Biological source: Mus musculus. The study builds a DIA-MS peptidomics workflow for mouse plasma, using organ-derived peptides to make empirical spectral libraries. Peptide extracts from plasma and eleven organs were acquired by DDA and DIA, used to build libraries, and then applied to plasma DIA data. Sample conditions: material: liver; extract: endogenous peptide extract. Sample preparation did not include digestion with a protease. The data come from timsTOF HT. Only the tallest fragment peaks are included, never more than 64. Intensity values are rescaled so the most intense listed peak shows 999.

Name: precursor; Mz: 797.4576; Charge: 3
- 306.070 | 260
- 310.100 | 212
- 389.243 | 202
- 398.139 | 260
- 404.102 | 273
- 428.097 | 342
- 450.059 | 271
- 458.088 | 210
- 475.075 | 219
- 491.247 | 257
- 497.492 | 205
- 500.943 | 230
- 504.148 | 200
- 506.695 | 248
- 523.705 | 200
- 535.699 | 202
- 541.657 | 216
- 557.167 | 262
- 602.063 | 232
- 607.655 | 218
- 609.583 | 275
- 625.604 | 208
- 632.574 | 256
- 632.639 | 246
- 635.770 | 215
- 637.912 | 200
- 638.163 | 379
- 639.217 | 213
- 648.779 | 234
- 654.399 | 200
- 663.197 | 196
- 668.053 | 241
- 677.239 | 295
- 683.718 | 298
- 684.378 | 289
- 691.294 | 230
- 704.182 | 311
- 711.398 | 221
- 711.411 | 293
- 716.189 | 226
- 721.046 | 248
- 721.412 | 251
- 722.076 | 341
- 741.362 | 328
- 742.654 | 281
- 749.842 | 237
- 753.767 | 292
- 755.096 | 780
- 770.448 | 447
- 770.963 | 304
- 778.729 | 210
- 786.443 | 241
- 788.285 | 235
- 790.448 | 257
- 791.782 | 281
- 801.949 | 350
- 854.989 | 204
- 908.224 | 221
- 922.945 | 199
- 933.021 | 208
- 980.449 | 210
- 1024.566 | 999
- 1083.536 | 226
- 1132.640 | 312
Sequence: KTLPQKIQELKGSQERHKEL - 0.90
Mods: none
Molecular formula: C104H180N32O32
Theoretical neutral mass: 2389.3441 Da
Precursor error: +2.9 ppm
Intensity explained: 15%
Cleavages seen: 6 of 19
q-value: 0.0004
Protein's organism: Mus musculus
Peak annotations: 389.243 (y3), 654.399 (b11^2), 790.448 (b14^2), 791.782 (precursor-NH3^3), 854.989 (b15^2), 933.021 (b16^2), 1024.566 (y17^2), 1083.536 (y9)